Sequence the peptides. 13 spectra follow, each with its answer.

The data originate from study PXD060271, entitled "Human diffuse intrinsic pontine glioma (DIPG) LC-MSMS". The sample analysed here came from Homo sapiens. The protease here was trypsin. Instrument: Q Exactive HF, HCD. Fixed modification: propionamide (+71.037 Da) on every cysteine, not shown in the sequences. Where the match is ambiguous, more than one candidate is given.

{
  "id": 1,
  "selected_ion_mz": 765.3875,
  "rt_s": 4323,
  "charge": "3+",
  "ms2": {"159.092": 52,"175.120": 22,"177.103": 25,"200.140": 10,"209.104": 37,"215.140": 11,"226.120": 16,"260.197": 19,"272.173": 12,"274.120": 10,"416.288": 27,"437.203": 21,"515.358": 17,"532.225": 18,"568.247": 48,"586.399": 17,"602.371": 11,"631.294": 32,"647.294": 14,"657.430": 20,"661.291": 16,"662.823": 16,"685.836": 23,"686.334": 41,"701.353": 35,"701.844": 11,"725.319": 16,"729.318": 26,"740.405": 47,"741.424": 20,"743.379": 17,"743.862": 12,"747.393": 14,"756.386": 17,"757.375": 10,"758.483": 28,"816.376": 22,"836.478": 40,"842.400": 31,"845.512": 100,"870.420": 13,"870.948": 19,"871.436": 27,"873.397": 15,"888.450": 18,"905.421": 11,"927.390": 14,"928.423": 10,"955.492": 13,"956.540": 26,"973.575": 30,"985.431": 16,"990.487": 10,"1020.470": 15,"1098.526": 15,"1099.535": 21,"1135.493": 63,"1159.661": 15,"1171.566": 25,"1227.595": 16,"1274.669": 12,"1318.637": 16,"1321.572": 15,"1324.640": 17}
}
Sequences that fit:
1. AHADHVGQGFDWQSTAAVGVLK, probability 0.99
Peaks accounted for: imm(W) (159.092); b2 (209.104); y2 (260.197); y4 (416.288); b9^2 (437.203); y5 (515.358); b5 (532.225); b11^2 (568.247); y6 (586.399); b6 (631.294); y7 (657.430); b12^2 (661.291); b13^2 (725.319); y8 (758.483); b8 (816.376); y9 (845.512); b9 (873.397); y10-17 (956.540); y10 (973.575); b10 (1020.470); b11 (1135.493); y11 (1159.661); y12 (1274.669); b12 (1321.572)

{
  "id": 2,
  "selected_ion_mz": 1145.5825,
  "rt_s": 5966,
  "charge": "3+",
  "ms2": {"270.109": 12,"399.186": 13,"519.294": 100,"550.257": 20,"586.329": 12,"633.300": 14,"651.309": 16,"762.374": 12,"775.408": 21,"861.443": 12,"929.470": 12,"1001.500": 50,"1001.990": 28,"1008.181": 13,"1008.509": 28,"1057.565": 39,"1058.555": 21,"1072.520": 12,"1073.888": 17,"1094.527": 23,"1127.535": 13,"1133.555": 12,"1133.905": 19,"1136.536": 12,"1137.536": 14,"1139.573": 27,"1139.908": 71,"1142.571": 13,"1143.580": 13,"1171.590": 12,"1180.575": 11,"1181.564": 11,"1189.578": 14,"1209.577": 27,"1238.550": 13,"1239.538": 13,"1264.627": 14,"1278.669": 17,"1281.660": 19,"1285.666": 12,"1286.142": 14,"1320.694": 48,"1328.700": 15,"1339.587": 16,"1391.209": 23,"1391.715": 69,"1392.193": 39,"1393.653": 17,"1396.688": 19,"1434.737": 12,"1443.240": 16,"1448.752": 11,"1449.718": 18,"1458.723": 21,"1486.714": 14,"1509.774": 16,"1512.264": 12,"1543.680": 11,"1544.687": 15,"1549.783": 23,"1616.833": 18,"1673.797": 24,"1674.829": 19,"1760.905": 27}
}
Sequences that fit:
1. ESPVHTTINDGLSSLFNIIDHSPVVQDPFQK, probability 0.90
Peaks accounted for: y4 (519.294); b5 (550.257); b6-18 (633.300); b6 (651.309); y6 (762.374); y7 (861.443); y9 (1057.565); b10 (1094.527); b21-17^2 (1137.536); precursor-18^3 (1139.573); precursor-17^3 (1139.908); b22-18^2 (1180.575); b22^2 (1189.578); b12 (1264.627); y11 (1281.660); y23^2 (1285.666); b26-18^2 (1392.193); y12 (1396.688); y26-17^2 (1434.737); y26^2 (1443.240); b27-18^2 (1449.718); b27^2 (1458.723); y13 (1509.774)

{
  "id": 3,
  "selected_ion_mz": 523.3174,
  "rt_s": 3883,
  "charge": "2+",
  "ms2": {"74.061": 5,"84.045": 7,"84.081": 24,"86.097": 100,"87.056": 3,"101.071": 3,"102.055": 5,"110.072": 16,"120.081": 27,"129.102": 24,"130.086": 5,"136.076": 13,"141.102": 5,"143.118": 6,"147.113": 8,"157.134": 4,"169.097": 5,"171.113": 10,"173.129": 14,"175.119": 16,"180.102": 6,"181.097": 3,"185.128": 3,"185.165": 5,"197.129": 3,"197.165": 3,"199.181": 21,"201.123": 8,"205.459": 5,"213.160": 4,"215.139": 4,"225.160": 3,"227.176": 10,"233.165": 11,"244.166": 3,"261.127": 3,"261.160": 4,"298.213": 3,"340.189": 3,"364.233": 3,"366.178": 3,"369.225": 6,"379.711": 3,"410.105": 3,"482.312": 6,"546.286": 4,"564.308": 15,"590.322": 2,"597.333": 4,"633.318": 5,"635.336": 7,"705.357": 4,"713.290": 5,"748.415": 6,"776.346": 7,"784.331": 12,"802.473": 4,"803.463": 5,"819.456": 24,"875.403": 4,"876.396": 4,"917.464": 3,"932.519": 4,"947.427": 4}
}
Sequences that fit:
1. ILAINSSSLK, probability 0.90
Peaks accounted for: imm(K-17) (84.081); imm(L/I) (86.097); imm(N) (87.056); y1-18 (129.102); y1-17 (130.086); y1 (147.113); a2 (199.181); b2 (227.176); b3 (298.213); y6 (635.336); y7 (748.415); y8 (819.456)

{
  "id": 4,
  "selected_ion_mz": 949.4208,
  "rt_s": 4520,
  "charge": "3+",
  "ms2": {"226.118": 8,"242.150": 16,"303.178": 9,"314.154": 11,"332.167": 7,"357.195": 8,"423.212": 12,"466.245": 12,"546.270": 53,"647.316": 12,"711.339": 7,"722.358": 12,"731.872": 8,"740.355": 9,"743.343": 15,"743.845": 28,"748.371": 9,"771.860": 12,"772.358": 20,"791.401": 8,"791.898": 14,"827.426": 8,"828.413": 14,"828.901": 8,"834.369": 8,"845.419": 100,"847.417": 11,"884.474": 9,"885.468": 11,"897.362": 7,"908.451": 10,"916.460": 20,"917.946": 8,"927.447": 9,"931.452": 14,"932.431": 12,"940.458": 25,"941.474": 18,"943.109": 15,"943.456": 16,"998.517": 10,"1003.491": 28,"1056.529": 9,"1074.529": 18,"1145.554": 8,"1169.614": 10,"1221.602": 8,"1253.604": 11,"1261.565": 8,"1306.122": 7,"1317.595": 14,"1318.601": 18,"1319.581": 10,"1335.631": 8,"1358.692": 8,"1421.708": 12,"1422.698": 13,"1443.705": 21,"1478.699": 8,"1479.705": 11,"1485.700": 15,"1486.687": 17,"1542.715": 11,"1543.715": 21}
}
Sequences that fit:
1. MSLYSEADSGYGSYGGFASAPTTPCQK, probability 0.90
Peaks accounted for: b3-18 (314.154); b3 (332.167); y7^2 (423.212); y4 (546.270); y5 (647.316); y6 (748.371); y7 (845.419); b8 (897.362); y8 (916.460); y9 (1003.491); y10-18 (1056.529); y10 (1074.529); y11 (1221.602); y12-17 (1261.565); y13-17 (1318.601); y13 (1335.631)

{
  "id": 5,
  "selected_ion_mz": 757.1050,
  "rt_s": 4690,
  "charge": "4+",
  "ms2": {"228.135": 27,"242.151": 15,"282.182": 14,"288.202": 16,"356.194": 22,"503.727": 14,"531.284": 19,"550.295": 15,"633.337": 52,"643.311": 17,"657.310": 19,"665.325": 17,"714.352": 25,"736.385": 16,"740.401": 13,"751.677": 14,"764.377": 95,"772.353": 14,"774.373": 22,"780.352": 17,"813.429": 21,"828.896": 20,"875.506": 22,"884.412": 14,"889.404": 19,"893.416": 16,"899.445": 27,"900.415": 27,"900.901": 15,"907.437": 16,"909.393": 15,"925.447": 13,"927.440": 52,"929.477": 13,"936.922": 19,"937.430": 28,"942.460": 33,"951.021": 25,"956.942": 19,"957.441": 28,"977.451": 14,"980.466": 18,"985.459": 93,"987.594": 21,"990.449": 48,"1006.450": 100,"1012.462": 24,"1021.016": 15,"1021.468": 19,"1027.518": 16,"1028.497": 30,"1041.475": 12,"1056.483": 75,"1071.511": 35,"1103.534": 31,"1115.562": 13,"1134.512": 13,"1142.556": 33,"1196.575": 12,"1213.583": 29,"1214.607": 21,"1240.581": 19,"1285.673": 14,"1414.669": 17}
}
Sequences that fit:
1. RSIFEMYEPSELESSHLTDQDNEIR, probability 0.99
Peaks accounted for: y2 (288.202); y4 (531.284); b5 (633.337); y17^3 (657.310); a6 (736.385); b6 (764.377); y13^2 (772.353); y6 (774.373); y14^2 (828.896); y7 (889.404); a7 (899.445); b7 (927.440); y17^2 (985.459); y8 (990.449); y18-17^2 (1041.475); b8 (1056.483); y9 (1103.534); b10 (1240.581); y12 (1414.669)

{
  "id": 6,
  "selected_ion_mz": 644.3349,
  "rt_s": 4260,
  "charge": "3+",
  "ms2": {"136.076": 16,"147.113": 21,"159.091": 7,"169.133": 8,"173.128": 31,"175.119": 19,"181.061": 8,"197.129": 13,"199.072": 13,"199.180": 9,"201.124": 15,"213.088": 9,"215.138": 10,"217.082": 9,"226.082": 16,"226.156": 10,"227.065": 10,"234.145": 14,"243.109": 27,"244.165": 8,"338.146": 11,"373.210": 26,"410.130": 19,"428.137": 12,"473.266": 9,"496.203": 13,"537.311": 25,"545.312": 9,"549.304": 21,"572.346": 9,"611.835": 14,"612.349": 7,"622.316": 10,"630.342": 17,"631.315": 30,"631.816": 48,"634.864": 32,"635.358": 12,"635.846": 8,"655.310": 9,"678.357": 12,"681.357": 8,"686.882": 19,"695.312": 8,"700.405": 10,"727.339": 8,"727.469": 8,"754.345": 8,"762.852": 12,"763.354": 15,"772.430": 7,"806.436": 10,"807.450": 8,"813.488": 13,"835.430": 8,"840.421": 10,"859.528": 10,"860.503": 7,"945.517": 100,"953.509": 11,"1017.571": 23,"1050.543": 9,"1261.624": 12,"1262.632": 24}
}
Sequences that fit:
1. EDNSLLNQGFLQAKPEK, probability 0.98
Peaks accounted for: y1 (147.113); a2 (217.082); b2-18 (227.065); y3 (373.210); b4-18 (428.137); y5 (572.346); y11^2 (630.342); y12-17^2 (678.357); y12^2 (686.882); y6 (700.405); y7 (813.488); y9 (1017.571)

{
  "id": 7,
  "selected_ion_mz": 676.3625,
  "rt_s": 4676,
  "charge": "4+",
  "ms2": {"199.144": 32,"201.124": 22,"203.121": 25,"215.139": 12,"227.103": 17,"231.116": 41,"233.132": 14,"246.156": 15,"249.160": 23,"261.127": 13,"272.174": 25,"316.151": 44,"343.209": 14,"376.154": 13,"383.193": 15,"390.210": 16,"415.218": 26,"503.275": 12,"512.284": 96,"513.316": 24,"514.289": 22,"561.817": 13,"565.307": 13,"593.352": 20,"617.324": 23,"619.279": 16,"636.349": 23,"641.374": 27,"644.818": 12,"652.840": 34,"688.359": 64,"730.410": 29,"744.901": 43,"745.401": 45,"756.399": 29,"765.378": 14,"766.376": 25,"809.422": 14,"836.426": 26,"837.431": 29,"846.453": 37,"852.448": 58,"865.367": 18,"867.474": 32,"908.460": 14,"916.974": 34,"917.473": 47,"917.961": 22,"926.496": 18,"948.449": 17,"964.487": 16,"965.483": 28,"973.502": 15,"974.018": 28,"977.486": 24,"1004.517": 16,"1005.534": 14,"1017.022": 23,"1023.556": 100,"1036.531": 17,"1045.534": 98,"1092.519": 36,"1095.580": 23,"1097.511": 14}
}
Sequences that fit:
1. VVSDLVGSLESQLAASAAHHHHLAPR, probability 0.99
Peaks accounted for: b2 (199.144); y2 (272.174); internal SDL (316.151); y3 (343.209); b4-18 (383.193); internal VSDL (415.218); b5 (514.289); y5 (593.352); y11^2 (617.324); y12^2 (652.840); y13^2 (688.359); y6 (730.410); y14^2 (744.901); y14^2 M+1 (745.401); y16^2 (852.448); y7 (867.474); y17-17^2 (908.460); y17^2 (916.974); y17^2 M+1 (917.473); y18^2 (973.502); y8 (1004.517); y19^2 (1017.022); y20-18^2 (1036.531); y20^2 (1045.534)

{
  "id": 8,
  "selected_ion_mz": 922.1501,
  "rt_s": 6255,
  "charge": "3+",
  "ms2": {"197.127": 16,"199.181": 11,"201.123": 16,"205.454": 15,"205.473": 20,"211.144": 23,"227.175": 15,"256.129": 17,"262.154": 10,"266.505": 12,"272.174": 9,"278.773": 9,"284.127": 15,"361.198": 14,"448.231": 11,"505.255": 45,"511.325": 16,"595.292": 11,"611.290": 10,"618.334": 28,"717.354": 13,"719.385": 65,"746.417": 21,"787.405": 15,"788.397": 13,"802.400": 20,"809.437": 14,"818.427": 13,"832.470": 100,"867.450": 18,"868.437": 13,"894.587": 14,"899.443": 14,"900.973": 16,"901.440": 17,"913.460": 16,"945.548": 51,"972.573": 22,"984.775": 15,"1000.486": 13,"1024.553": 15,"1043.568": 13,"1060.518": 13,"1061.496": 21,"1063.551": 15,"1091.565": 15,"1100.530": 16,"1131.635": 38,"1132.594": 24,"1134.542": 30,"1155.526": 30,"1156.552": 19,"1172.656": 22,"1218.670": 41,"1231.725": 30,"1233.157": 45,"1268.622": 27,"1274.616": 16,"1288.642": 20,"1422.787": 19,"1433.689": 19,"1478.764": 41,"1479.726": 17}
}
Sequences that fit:
1. AVEPGEGPRPGSDALLSWILTLGSWR, probability 0.90
Peaks accounted for: internal EPG (284.127); y2 (361.198); y3 (448.231); y4 (505.255); y5 (618.334); b15^2 (717.354); y6 (719.385); y7 (832.470); b18-18^2 (901.440); y8 (945.548); y9 (1131.635); b12 (1134.542); y10 (1218.670); y23^2 (1233.157); y24-18^2 (1288.642); b15 (1433.689)

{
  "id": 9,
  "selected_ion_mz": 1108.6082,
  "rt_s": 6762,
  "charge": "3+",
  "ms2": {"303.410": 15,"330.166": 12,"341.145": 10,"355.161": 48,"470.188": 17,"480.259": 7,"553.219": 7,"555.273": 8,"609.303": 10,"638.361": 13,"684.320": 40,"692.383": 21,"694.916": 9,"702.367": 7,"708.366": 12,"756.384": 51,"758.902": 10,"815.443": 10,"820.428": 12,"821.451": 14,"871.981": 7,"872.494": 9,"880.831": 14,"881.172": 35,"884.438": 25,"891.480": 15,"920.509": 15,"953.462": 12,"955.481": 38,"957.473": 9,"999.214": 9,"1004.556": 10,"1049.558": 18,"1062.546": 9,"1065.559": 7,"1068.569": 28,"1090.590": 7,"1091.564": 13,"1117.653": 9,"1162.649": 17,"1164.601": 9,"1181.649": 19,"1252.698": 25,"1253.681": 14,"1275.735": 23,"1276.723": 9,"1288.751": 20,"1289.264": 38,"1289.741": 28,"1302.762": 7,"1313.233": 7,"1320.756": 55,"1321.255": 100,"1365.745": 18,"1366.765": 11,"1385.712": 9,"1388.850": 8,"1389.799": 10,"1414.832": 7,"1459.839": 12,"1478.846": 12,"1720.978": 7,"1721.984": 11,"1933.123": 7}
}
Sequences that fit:
1. TIDPQEPPWVEVLVEILLALLAQPSHLM(ox)R, probability 0.90
Peaks accounted for: b3 (330.166); internal DPQ (341.145); internal PQE (355.161); internal DPQE (470.188); internal PPWV (480.259); b5 (555.273); internal PPWVE (609.303); b6 (684.320); y6-64 (692.383); y6 (756.384); y7 (884.438); y8-64 (891.480); y8 (955.481); y9 (1068.569); y10-64 (1117.653); y10-17 (1164.601); y10 (1181.649); y11 (1252.698); y23-64^2 (1288.751); y23-64^2 M+1 (1289.264); y23^2 (1320.756); y23^2 M+1 (1321.255); y12 (1365.745); y13 (1478.846); y15 (1720.978); y15 M+1 (1721.984); y17 (1933.123)

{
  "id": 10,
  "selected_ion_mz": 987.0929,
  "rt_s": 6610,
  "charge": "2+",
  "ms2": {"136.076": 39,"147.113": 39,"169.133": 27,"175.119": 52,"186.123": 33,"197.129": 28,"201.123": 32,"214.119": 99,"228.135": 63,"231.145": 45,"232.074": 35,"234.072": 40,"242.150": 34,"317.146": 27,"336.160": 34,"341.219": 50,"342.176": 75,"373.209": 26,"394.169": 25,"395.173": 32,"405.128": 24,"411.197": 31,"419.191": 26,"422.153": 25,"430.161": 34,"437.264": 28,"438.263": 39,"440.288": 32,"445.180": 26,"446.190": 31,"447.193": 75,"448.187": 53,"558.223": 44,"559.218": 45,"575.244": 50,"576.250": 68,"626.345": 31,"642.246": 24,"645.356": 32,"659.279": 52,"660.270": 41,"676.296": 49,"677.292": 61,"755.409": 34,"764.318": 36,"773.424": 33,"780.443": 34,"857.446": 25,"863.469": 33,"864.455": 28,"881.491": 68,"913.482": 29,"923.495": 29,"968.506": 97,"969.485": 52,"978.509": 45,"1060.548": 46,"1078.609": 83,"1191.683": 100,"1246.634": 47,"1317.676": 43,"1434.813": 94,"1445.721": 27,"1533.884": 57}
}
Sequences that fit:
1. VGLAVVGSVLGAFLTFPGLR, probability 0.90
Peaks accounted for: y1 (175.119); b4 (341.219); b5 (440.288); y10 (1078.609); y11 (1191.683); y14 (1434.813); y15 (1533.884)

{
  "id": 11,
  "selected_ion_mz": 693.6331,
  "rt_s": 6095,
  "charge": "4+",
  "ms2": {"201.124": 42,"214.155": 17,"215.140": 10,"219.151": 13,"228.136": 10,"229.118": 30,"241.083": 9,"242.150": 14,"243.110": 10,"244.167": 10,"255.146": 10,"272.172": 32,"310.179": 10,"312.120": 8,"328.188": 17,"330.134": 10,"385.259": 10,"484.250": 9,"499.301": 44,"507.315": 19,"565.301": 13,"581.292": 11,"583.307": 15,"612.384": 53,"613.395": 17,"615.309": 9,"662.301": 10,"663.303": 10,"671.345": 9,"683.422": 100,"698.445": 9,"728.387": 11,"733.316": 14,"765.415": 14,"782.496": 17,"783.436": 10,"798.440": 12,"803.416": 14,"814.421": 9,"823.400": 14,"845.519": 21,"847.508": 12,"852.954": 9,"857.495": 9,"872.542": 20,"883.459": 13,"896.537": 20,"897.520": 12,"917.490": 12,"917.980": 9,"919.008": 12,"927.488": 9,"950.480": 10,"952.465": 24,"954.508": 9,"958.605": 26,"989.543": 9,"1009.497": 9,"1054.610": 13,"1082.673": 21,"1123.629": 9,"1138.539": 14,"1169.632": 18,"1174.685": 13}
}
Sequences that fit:
1. EVVSSVLSLVNQYALDGTNVAINIPR, probability 0.90
Peaks accounted for: a2 (201.124); internal IN (228.136); b2 (229.118); internal NQ (243.110); y2-17 (255.146); y2 (272.172); b3-18 (310.179); b3 (328.188); y3 (385.259); y4 (499.301); b6-18 (583.307); y5 (612.384); y6 (683.422); y7 (782.496); b8-18 (783.436); y15-17^2 (814.421); y8 (896.537); y10 (1054.610); y11 (1169.632)

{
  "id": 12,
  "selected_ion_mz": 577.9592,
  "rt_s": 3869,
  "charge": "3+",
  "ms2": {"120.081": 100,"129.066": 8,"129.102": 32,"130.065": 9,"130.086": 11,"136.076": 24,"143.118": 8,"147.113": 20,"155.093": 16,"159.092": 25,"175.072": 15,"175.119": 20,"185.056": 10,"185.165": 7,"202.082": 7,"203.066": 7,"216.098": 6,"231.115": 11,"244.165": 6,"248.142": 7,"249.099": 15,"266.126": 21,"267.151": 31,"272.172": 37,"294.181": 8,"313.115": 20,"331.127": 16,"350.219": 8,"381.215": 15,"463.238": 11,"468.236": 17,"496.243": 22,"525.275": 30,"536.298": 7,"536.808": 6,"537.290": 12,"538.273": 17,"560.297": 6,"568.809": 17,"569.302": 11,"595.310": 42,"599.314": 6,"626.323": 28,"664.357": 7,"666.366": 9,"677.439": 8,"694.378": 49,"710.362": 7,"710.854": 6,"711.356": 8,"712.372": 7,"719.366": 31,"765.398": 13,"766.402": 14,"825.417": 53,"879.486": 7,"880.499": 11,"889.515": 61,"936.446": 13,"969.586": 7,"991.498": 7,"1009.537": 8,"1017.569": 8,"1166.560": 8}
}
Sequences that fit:
1. FFWGNAETLKHEPR, probability 0.99
Peaks accounted for: imm(F) (120.081); imm(W) (159.092); y1 (175.119); a2 (267.151); y2 (272.172); y4 (538.273); y11^2 (626.323); y5 (666.366); y12-18^2 (710.362); y12-17^2 (710.854); y12-17^2 M+1 (711.356); y12^2 (719.366); y7 (880.499); y8 (1009.537)

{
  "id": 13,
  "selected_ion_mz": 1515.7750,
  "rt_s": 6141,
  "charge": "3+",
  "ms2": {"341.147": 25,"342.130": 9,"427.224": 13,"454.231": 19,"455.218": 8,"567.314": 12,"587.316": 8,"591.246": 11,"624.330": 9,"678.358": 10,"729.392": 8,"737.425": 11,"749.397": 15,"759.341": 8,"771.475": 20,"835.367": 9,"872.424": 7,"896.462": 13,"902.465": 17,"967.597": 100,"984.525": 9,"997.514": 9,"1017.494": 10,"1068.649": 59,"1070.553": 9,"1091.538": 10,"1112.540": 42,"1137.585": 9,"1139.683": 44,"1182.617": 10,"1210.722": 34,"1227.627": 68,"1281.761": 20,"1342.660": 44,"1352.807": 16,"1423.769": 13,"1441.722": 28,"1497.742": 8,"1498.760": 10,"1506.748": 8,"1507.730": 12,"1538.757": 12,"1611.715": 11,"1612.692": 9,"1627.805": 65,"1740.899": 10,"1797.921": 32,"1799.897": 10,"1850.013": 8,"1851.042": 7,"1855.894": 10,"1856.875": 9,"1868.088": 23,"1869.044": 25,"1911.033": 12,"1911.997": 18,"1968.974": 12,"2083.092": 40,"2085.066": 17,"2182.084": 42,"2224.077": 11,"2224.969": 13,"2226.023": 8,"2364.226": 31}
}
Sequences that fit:
1. VVHQDVAFTDPTLDSTEINVPQDILGIWVDPIDSTYQYIK, probability 0.90
Peaks accounted for: internal PQD (341.147); internal DPTL (427.224); internal PQDI (454.231); internal PQDIL (567.314); b6 (678.358); b7 (749.397); b8 (896.462); y7 (902.465); b9 (997.514); y8 (1017.494); b20^2 (1091.538); b10 (1112.540); y20^2 (1182.617); y10 (1227.627); y11 (1342.660); y12 (1441.722); b14 (1538.757); y13 (1627.805); y14 (1740.899); y15 (1797.921); b17 (1855.894); b18 (1968.974); b20 (2182.084); y20 (2364.226)